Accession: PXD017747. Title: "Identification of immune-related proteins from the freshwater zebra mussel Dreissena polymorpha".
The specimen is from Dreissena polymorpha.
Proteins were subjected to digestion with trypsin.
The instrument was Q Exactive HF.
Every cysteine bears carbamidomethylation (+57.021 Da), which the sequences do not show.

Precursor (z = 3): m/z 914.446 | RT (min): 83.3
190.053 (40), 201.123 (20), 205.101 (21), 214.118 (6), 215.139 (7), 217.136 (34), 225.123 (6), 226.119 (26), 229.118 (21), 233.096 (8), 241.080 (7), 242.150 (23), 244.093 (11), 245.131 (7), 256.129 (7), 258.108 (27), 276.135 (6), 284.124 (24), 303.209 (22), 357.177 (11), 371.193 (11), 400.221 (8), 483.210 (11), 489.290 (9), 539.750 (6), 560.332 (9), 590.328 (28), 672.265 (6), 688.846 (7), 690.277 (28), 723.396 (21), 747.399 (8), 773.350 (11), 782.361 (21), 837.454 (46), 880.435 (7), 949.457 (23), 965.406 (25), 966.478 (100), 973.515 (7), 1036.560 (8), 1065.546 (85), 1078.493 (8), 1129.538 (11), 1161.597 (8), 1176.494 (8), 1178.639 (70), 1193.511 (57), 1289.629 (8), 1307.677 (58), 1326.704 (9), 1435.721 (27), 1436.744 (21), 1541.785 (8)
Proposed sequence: [Acetyl]-M[Oxidation]ENKEFQLDLQELVENYAWKR (confidence 0.99)
PTMs: acetylation on the N-terminus and oxidation on M1; Molecular formula: C122H185N31O39S; Monoisotopic mass: 2740.3167 Da; Matched intensity: 70%; Protein: Uncharacterized protein (DPMN_138111, A0A9D4JGZ5); Organism: Dreissena polymorpha; Residues the ladder does not order: E2-E5, F6-Q7, E15-N16, K20-R21
Annotation:
190.053 40 b1
201.123 20 int LD-CO
205.101 21 ?
214.118 6 ?
215.139 7 ?
217.136 34 ?
225.123 6 ?
226.119 26 ?
229.118 21 int LD
233.096 8 ?
241.080 7 ?
242.150 23 int QL
244.093 11 int EN
245.131 7 ?
256.129 7 ?
258.108 27 int QE
276.135 6 int FQ
284.124 24 ?
303.209 22 y2
357.177 11 int QLD
371.193 11 int LQE
400.221 8 ?
483.210 11 b7^2
489.290 9 y3
539.750 6 b8^2
560.332 9 y4
590.328 28 ?
672.265 6 b5-H2O
688.846 7 ?
690.277 28 b5
723.396 21 y5
747.399 8 ?
773.350 11 b12-H2O^2
782.361 21 b12^2
837.454 46 ?
880.435 7 ?
949.457 23 y7-NH3
965.406 25 b7
966.478 100 y7
973.515 7 ?
1036.560 8 ?
1065.546 85 y8
1078.493 8 b8
1129.538 11 ?
1161.597 8 y9-NH3
1176.494 8 b9-NH3
1178.639 70 y9
1193.511 57 b9
1289.629 8 ?
1307.677 58 y10
1326.704 9 ?
1435.721 27 y11
1436.744 21 ?
1541.785 8 ?